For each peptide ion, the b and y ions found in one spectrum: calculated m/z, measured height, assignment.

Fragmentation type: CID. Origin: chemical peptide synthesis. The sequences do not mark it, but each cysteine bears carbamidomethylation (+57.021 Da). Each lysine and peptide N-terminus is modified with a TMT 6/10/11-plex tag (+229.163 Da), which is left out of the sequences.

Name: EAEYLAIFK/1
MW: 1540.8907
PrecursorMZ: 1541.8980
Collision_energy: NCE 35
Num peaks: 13
523.344 14 y2
559.292 16 b3
636.428 13 y3
707.465 15 y4
722.356 32 b4
820.549 10 y5
835.440 48 b5
906.477 100 b6
983.613 17 y6
1019.561 71 b7
1112.655 6 y7
1166.630 29 b8
1183.692 25 y8

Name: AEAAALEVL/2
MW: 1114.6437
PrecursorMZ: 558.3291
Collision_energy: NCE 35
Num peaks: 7
231.170 23 y2
360.213 8 y3
473.297 8 y4
501.287 8 b3
643.361 15 b5
756.445 31 b6
885.488 100 b7

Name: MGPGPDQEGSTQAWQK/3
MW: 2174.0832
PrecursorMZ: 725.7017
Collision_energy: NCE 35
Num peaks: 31
345.710 14 y3++
361.211 18 b1
376.276 75 y1
418.232 7 b2
445.258 7 y5++
495.782 11 y6++
504.334 86 y2
515.285 2 b3
539.298 7 y7++
567.809 7 y8++
572.306 9 b4
632.330 9 y9++
669.359 7 b5
690.414 100 y3
696.359 7 y10++
753.873 2 y11++
761.451 43 y4
784.386 9 b6
802.399 7 y12++
879.436 7 y14++
889.509 11 y5
907.947 5 y15++
912.445 14 b7
990.557 14 y6
1041.487 18 b8
1098.509 11 b9
1134.610 2 y8
1185.541 9 b10
1286.588 7 b11
1414.647 5 b12
1485.684 11 b13

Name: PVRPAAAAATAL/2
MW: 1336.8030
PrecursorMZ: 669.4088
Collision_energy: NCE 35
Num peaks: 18
426.291 2 b2
446.782 4 b7++
482.301 13 b8++
517.298 1 y6
517.819 34 b9++
568.343 97 b10++
582.393 18 b3
603.861 100 b11++
659.372 2 y8
750.482 1 b5
756.425 2 y9
821.519 3 b6
892.557 4 b7
912.526 2 y10
963.594 6 b8
1034.631 15 b9
1135.678 4 b10
1206.716 1 b11

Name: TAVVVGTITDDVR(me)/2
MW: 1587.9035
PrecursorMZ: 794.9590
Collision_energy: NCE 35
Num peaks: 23
288.203 69 y2
331.218 10 b1
402.255 20 b2
403.230 16 y3
501.323 39 b3
518.257 1 y4
600.392 48 b4
619.305 4 y5
699.460 41 b5
732.389 4 y6
756.482 11 b6
833.436 6 y7
857.529 11 b7
890.458 37 y8
970.613 6 b8
989.526 32 y9
1071.661 5 b9
1088.595 32 y10
1186.688 20 b10
1187.663 20 y11
1258.700 14 y12
1301.715 100 b11
1400.783 7 b12